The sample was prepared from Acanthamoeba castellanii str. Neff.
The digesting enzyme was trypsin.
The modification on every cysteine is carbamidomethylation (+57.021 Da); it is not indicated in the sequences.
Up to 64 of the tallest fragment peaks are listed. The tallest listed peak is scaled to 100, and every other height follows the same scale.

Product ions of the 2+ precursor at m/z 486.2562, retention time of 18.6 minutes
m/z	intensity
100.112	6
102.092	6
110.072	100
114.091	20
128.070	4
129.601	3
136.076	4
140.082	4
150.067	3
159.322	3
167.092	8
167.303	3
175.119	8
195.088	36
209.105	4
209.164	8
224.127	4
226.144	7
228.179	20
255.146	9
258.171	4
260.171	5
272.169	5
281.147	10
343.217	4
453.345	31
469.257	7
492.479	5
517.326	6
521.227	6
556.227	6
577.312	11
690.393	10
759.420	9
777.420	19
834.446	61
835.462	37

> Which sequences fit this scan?
- HGSLGFTPR | very high, 99%

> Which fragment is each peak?
110.072 (imm. H) | 167.092 (a(2)) | 175.119 (y(1)) | 195.088 (b(2)) | 255.146 (y(2)-NH3) | 272.169 (y(2)) | 577.312 (y(5)) | 690.393 (y(6)) | 759.420 (y(7)-H2O) | 777.420 (y(7)) | 834.446 (y(8))

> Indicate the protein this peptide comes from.
Ribosomal protein L3, putative (ACA1_264110, L8H1X4), residues 11 to 19.